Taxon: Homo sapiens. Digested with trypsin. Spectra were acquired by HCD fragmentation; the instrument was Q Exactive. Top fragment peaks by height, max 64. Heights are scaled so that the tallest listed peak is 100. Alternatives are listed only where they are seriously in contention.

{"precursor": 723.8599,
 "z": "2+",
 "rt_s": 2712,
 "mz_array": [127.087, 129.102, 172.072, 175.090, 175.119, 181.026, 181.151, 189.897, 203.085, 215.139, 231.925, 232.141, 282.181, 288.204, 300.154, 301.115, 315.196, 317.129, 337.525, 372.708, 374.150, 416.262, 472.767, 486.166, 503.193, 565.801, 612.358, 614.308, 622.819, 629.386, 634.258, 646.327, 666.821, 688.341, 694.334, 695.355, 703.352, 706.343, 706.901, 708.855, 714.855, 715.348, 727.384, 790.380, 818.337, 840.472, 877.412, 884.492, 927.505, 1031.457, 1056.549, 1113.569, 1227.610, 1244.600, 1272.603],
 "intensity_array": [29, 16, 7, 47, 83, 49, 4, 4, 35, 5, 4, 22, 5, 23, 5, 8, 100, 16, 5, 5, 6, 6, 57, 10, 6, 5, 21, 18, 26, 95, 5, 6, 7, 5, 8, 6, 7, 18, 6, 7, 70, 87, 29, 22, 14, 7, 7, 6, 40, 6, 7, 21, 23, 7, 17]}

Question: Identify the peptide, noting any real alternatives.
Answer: AMNGESLDGRQIR [almost certain]

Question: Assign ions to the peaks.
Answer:
m/z 175.119: y1
m/z 288.204: y2
m/z 416.262: y3
m/z 629.386: y5
m/z 372.708: y6++
m/z 472.767: y8++
m/z 565.801: y10++
m/z 622.819: y11++
m/z 688.341: y12++
m/z 203.085: b2
m/z 317.129: b3
m/z 374.150: b4
m/z 503.193: b5
m/z 818.337: b8
m/z 1031.457: b10
m/z 1272.603: b12
m/z 612.358: y5-NH3
m/z 727.384: y6-NH3
m/z 840.472: y7-NH3
m/z 927.505: y8-NH3
m/z 1056.549: y9-NH3
m/z 1113.569: y10-NH3
m/z 1227.610: y11-NH3
m/z 614.308: y11-NH3++
m/z 486.166: b5-NH3
m/z 175.090: a2
m/z 1244.600: a12
m/z 714.855: precursor-H2O++
m/z 715.348: precursor-NH3++
m/z 172.072: int. NG
m/z 301.115: int. NGE